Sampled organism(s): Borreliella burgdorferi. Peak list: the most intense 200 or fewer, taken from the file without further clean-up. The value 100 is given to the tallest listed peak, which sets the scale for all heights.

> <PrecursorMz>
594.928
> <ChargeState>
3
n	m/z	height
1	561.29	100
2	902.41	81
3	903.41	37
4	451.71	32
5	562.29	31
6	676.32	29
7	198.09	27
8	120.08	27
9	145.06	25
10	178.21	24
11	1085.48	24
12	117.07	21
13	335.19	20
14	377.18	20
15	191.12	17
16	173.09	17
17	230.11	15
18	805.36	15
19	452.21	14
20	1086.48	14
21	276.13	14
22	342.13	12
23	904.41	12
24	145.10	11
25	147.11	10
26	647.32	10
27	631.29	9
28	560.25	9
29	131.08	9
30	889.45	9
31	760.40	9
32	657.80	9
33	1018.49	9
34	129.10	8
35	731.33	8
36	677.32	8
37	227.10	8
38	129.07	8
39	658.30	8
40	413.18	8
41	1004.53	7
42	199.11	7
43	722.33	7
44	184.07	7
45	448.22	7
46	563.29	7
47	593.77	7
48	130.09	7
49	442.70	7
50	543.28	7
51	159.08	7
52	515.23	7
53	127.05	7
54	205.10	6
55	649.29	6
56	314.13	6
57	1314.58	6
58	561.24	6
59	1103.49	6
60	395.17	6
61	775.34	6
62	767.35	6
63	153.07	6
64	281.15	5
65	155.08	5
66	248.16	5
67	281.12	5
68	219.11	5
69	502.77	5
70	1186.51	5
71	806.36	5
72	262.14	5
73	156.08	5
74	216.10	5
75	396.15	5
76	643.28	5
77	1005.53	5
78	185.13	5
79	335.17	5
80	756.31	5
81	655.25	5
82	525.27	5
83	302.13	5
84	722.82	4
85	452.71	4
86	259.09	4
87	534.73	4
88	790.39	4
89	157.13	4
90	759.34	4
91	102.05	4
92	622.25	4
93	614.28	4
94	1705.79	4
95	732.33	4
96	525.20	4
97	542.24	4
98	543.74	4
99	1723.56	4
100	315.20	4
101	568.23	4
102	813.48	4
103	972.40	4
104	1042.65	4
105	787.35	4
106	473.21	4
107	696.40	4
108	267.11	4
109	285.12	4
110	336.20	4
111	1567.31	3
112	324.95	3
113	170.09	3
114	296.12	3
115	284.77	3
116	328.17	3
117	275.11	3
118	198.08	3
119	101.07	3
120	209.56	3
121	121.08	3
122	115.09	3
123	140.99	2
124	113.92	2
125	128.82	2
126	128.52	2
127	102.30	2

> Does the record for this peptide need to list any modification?
Yes, this peptide has acetylation on the N-terminus and oxidation on M7.

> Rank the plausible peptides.
(+42.01)-GSAFGAM(+15.99)SNPEDPESTK (good)

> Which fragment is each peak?
ion	m/z
y5	561.29
y8	902.41
y8 isotope	903.41
y8++	451.71
y5 isotope	562.29
y6	676.32
Imm-F	120.08
y10-H2O	1085.48
y3	335.19
int AF-CO	191.12
a3	230.11
y7	805.36
y8++ isotope	452.21
y10-H2O isotope	1086.48
int AFG	276.13
int PED	342.13
y8 2nd isotope	904.41
y1	147.11
y1-H2O	129.10
y6 isotope	677.32
int PE	227.10
int GA	129.07
int PE-CO	199.11
y5 2nd isotope	563.29
y1-NH3	130.09
y8-H2O++	442.70
y5-H2O	543.28
a2	159.08
b6-H2O	515.23
int FG	205.10
int PES	314.13
y13-CH4SO	1314.58
y10	1103.49
y5++	281.15
y2	248.16
int AF	219.11
y11-CH4SO	1186.51
y7 isotope	806.36
int PEDPES	655.25
y8++ 2nd isotope	452.71
Imm-E	102.05
int PEDPE	568.23
y7-H2O	787.35
y3 isotope	336.20
int PES-H2O	296.12
int GA-CO	101.07
Imm-F isotope	121.08

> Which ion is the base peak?
Ion y5 is the peak at m/z 561.29: the last 5 residues (PESTK), charge 1+.

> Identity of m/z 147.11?
The peak at m/z 147.11 belongs to y1, i.e. the last residue (K), charge 1+.

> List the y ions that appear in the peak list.
y1, y2, y3, y5, y6, y7, y8 and y10.